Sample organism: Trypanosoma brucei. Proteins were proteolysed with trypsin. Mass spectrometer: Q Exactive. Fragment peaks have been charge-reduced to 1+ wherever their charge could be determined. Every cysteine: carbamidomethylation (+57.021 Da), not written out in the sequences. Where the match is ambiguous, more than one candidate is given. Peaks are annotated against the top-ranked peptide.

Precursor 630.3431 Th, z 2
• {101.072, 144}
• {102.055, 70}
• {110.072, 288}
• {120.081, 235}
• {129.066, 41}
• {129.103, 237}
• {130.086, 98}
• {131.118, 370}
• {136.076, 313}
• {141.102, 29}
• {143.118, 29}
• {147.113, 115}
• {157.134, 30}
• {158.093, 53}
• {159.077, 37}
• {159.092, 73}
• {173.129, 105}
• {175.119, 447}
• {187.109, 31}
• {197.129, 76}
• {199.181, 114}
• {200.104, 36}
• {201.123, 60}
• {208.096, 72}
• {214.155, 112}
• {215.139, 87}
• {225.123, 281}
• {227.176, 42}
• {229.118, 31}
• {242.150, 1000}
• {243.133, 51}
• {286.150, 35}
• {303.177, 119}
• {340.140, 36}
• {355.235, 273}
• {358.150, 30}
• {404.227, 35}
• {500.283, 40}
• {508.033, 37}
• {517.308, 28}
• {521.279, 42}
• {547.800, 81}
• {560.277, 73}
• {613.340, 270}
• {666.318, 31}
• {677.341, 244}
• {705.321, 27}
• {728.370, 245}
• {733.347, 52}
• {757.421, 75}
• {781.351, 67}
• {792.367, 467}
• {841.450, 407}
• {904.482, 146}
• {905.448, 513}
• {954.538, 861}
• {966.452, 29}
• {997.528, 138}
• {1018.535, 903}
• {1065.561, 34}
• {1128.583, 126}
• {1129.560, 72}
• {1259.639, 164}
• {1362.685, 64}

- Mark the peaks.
  175.119 = y1 | 303.177 = y2 | 677.341 = y5 | 792.367 = y6 | 905.448 = y7 | 1018.535 = y8 | 242.150 = b2 | 355.235 = b3 | 158.093 = y1-NH3 | 286.150 = y2-NH3 | 613.340 = y5-CH4SO | 728.370 = y6-CH4SO | 841.450 = y7-CH4SO | 954.538 = y8-CH4SO | 1128.583 = y9-H2O | 1129.560 = y9-NH3 | 225.123 = b2-NH3 | 214.155 = a2 | 199.181 = internal-LL-CO | 201.123 = internal-LD-CO | 227.176 = internal-LL | 229.118 = internal-LD | 101.072 = Imm-Q

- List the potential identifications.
  IQLLDNM[Oxidation]LQR
Match confidence: confident, 99%

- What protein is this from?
  Phosphoglycerate kinase, cytosolic (P07377), residues 225 to 234 (not unique: other genes encoding it, 3).

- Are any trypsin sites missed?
  Count: 0.

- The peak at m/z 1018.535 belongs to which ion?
  The peak at m/z 1018.535 comes from y8, that is, the last 8 residues (LLDNMLQR), charge 1+.